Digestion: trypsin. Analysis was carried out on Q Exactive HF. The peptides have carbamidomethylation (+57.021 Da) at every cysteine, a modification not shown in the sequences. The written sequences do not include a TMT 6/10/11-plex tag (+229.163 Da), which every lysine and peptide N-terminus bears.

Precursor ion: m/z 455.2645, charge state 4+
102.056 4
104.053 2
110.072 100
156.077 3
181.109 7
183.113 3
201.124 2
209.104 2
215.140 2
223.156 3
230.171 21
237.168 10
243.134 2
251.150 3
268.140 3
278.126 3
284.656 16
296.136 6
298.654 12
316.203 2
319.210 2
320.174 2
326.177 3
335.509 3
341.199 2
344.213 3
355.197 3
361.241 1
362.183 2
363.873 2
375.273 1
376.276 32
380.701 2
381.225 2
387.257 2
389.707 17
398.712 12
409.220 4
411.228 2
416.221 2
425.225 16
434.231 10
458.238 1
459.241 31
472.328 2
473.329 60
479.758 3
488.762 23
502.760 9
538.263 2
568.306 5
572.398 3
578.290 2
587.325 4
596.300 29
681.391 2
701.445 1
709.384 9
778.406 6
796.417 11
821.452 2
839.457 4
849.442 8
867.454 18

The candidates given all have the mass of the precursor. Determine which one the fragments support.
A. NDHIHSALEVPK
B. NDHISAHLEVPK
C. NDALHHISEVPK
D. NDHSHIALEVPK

Answer B: NDHISAHLEVPK. Matching the b and y ions to the spectrum gives 14 for A, 18 for B, 8 for C and 12 for D.

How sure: 99%
Labelled peaks: 376.276 (y1), 473.329 (y2), 237.168 (y2++), 572.398 (y3), 701.445 (y4), 344.213 (b1), 459.241 (b2), 596.300 (b3), 298.654 (b3++), 709.384 (b4), 355.197 (b4++), 796.417 (b5), 398.712 (b5++), 867.454 (b6), 434.231 (b6++), 502.760 (b7++), 335.509 (b7+++), 416.221 (b9+++), 578.290 (b3-H2O), 778.406 (b5-H2O), 389.707 (b5-H2O++), 849.442 (b6-H2O), 425.225 (b6-H2O++), 568.306 (a3), 681.391 (a4), 839.457 (a6), 181.109 (int. AH-CO), 183.113 (int. IS-H2O), 201.124 (int. IS), 209.104 (int. AH), 215.140 (int. LE-CO), 223.156 (int. HI-CO), 243.134 (int. LE), 251.150 (int. HI), 278.126 (int. SAH-H2O), 296.136 (int. SAH), 409.220 (int. HISA), 102.056 (Imm-E), 110.072 (Imm-H), 230.171 (intact tag)